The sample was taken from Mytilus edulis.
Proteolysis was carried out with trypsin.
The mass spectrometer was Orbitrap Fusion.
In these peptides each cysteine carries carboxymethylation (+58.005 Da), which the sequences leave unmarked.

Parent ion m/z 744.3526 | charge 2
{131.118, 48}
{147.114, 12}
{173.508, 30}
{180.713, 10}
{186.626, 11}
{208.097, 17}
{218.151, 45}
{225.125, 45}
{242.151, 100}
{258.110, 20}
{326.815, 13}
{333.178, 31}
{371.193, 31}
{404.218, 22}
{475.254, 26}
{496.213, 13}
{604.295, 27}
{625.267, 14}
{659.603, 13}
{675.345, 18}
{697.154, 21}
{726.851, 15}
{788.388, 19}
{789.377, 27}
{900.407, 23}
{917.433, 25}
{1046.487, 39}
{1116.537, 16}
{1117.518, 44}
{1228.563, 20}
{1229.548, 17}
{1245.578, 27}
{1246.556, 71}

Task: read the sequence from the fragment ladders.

Given a precursor m/z of 744.3526 and a charge of 2+, the neutral mass equals 1486.691 Da.

y series read C-terminus first; origin at water plus a proton (19.018):
y1 147.114: +128.096 = K
y2 218.151: +71.037 = A
y3 333.178: +115.027 = a gap consistent with D
y4 404.218: +71.040 = A
y5 475.254: +71.036 = A
y6 604.295: +129.041 = E
y8 789.377: +185.082 = a gap, perhaps A + N, or G + Q
y9 917.433: +128.056 = Q
y10 1046.487: +129.054 = E
y11 1117.518: +71.031 = A
y12 1246.556: +129.038 = E
Subtracting the last y ion from MH+: 241.14 = a gap, perhaps L/I + Q

In the b series, reading runs from the N-terminus and begins at a proton (1.007):
b2 242.151: +241.144 = a gap, perhaps L/I + Q
b3 371.193: +129.042 = E

These singly charged ions give only part of the sequence: [241.144 Da]EAEQ[185.082 Da]EAA[115.027 Da]AK.

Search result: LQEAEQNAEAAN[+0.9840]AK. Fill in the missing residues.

Gap 241.144 -> LQ (241.143)
Gap 185.082 -> NA (185.080)
Gap 115.027 -> N[+0.9840] (115.027)
Peptide mass: 1486.690 Da (calculated).

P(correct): 0.99
Fragment ions:
ion	m/z
y1	147.114
y2	218.151
b2-NH3	225.125
b2	242.151
int(QE)	258.110
y3	333.178
b3	371.193
y4	404.218
y5	475.254
y6	604.295
y8	789.377
y9-NH3	900.407
y9	917.433
y10	1046.487
y11	1117.518
y12-H2O	1228.563
y12-NH3	1229.548
y12	1246.556